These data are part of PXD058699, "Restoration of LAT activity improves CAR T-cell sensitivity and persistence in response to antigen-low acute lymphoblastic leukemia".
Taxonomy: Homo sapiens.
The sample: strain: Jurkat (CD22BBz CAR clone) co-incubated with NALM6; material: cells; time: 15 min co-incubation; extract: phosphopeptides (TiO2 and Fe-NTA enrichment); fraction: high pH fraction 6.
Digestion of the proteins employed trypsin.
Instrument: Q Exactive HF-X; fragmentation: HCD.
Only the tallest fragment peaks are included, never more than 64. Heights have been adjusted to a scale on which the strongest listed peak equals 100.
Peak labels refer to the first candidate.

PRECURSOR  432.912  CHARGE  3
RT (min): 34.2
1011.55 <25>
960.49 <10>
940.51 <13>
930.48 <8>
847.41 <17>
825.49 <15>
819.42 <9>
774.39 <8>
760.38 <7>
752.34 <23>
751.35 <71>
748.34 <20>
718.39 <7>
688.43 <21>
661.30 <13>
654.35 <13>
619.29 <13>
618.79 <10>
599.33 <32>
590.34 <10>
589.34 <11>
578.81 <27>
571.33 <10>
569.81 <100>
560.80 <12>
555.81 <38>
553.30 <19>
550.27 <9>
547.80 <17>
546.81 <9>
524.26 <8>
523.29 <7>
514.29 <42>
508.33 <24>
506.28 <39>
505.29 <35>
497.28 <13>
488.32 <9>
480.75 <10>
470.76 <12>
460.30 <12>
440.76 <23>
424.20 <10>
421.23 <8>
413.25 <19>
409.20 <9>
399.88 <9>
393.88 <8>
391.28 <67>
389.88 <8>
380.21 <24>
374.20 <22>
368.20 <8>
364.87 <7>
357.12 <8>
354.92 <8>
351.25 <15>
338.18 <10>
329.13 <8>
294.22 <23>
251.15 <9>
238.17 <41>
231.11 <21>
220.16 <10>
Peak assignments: 238.17 = y(2) +SK(+4.03), 351.25 = y(3) +L, 488.32 = y(4) +H, 688.43 = y(6) +SL, 825.49 = y(7) +H, 413.25 = y(7)^2, 940.51 = y(8) +D, 470.76 = y(8)^2, 1011.55 = y(9) +A, 506.28 = y(9)^2, 555.81 = y(10)^2 +V, 599.33 = y(11)^2 +S, 220.16 = y(2)-18, 497.28 = y(9)-18^2, 546.81 = y(10)-18^2, 338.18 = internal HSL
Possible peptides:
  VSVADHSLHLSK(+4.03) [high]
Modifications: a SILAC label on K12
Intensity explained: 27%
Cleavages seen: 9 of 11
Taxon: Homo sapiens
Precursor neutral mass: 1295.714 Da
Residues whose order the peaks leave open: S7-L8, S11-K12